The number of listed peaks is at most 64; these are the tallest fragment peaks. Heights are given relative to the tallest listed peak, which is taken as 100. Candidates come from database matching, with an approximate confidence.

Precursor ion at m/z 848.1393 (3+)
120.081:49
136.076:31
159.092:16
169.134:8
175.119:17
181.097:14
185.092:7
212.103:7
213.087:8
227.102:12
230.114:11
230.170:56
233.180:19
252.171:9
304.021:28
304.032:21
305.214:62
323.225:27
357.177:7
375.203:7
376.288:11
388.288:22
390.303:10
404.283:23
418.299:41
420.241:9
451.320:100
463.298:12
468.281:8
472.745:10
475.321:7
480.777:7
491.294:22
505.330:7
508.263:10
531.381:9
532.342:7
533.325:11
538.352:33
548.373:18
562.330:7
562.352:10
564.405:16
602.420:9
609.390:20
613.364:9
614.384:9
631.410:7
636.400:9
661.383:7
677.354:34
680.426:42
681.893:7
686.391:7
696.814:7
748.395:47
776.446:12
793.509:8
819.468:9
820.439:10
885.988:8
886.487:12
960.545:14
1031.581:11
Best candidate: [+304.2071]-WADAVIAAGGDGTM[+15.9949]LLAASK[+304.2071], very likely
Mods: a TMTpro tag on the N-terminus, oxidation on M14 and a TMTpro tag on K20 | Mass error: +8.0 ppm | Bonds covered: 11 of 19 | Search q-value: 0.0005
Ion assignments: y1 (451.320) | whole tag (305.214) | b4 (748.395) | y4 (680.426) | b3 (677.354) | y2 (538.352) | b1 (491.294) | y3 (609.390) | imm W (159.092) | b6 (960.545) | a1 (463.298) | int. AAS (230.114) | b7 (1031.581) | y5 (793.509) | b2 (562.330) | int. ADAV (357.177) | int. AAS-H2O (212.103)

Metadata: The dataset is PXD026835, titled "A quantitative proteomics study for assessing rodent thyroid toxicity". This sample is of Rattus norvegicus origin. Peptides were produced with trypsin as the protease. Fragment spectra were generated by HCD and measured on Q Exactive HF.